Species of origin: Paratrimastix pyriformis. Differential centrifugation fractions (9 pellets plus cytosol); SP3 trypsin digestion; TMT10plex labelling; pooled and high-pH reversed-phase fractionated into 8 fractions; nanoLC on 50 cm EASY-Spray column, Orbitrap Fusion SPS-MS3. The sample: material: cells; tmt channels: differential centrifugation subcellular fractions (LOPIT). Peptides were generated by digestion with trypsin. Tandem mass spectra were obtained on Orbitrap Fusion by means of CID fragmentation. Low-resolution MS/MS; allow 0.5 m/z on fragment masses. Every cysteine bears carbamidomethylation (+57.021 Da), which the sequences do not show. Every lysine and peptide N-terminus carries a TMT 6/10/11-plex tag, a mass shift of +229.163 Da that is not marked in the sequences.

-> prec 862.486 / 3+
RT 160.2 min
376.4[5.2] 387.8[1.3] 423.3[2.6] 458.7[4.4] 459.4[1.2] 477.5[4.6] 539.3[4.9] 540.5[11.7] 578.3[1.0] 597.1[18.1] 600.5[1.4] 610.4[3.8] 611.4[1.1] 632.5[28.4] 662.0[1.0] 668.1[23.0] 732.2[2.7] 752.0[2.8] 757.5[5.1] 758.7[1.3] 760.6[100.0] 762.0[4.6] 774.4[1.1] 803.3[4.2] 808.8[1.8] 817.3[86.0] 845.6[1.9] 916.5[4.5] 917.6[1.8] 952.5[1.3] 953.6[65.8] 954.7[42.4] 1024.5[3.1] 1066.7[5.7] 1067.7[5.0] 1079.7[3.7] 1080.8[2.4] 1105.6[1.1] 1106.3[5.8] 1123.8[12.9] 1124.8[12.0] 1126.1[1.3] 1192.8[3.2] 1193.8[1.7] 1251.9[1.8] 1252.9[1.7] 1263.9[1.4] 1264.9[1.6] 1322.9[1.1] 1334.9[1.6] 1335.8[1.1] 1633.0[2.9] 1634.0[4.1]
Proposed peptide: STVDAAAAYIAAQGIPVFAYK [almost certain, 99%]
Modifications: only the fixed ones; Molecular formula: C115[13C]8H191N25[15N]2O33; Protein: Adenosylhomocysteinase (PAPYR_7721, A0ABQ8UEP3); Organism: Paratrimastix pyriformis; Measured neutral mass: 2584.436 Da; Specificity: one end was not made by the enzyme; Order not fixed by the main ion series: S1-A7, P16-V17
Matched peaks: 376.4 = y1, 423.3 = b7(2+), 477.5 = y6(2+), 539.3 = y2, 540.5 = b9(2+), 597.1 = b10(2+), 610.4 = y3, 611.4 = y3+i, 632.5 = b11(2+) or b4, 668.1 = b12(2+), 732.2 = b13(2+), 757.5 = y4, 758.7 = y4+i, 760.6 = b14(2+), 817.3 = b15(2+), 916.5 = b8, 917.6 = b8+i, 953.6 = y6, 954.7 = y6+i, 1066.7 = y7, 1079.7 = b9, 1080.8 = b9+i, 1123.8 = y8, 1192.8 = b10, 1193.8 = b10+i, 1322.9 = y10, 1334.9 = b12, 1335.8 = b12+i, 1633.0 = b15